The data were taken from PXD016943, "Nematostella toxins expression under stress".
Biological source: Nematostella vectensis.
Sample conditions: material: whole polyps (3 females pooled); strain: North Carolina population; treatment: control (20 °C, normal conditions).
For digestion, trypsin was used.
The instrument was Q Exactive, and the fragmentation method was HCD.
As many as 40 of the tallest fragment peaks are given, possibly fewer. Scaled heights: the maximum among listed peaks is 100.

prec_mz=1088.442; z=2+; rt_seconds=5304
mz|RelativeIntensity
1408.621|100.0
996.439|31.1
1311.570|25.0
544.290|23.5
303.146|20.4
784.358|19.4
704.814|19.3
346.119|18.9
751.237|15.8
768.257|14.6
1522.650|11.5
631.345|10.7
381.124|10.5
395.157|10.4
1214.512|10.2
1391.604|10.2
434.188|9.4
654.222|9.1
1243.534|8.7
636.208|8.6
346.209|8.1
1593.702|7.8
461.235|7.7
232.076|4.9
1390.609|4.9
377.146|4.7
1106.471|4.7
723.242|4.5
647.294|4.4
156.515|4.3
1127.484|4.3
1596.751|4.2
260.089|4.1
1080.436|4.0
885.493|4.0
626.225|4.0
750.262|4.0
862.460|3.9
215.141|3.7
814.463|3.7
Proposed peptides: {"SDGYC(cam)ANPPSMPDHNVMHF": 0.99}
Modified residues: carbamidomethylation on C5; Monoisotopic mass: 2174.8608 Da; Share of listed intensity explained: 77%; Cleavages seen: 12 of 18; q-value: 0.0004; Protein: SCP domain-containing protein (NEMVEDRAFT_v1g120998, A7SJW5); Neutral mass: 2174.869 Da
Marked peaks: internal C(cam)A at 232.076; b3 at 260.089; y2 at 303.146; internal C(cam)AN at 346.119; internal GYC(cam) at 381.124; y3 at 434.188; a6 at 626.225; b6-H2O at 636.208; y5 at 647.294; b6 at 654.222; y12²⁺ at 704.814; b7-H2O at 750.262; b7-NH3 at 751.237; b7 at 768.257; y6 at 784.358; y8 at 996.439; y9 at 1127.484; y10 at 1214.512; y11 at 1311.570; y12-H2O at 1390.609; y12-NH3 at 1391.604; y12 at 1408.621; y13 at 1522.650; y14 at 1593.702